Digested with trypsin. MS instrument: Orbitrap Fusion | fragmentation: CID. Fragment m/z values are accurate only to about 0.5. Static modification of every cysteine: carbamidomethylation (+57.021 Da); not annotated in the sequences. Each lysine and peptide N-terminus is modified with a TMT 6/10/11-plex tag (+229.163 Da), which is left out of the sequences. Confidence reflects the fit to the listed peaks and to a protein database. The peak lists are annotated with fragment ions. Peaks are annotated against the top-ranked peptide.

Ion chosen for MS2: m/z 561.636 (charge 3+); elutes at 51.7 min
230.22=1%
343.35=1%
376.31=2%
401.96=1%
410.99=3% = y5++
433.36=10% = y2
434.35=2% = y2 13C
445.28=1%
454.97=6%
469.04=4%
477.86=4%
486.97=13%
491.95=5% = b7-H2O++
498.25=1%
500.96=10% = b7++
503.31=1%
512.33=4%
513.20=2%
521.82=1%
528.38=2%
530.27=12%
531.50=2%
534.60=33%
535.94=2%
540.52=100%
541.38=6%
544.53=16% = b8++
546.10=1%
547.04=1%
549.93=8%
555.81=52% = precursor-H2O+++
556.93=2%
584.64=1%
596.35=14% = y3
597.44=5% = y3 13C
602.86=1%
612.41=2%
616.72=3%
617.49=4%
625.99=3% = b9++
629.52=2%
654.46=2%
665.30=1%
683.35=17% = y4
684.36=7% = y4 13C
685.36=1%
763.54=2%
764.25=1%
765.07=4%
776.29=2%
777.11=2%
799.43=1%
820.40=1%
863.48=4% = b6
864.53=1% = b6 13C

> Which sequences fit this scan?
LQTGM[+15.9949]SHSYGK
Match confidence: almost certain, 99%
Other contenders: none in contention

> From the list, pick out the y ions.
y2, y3, y4 and y5.

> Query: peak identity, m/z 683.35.
mz=683.35; ion=y4; description=the last 4 residues (SYGK), charge 1+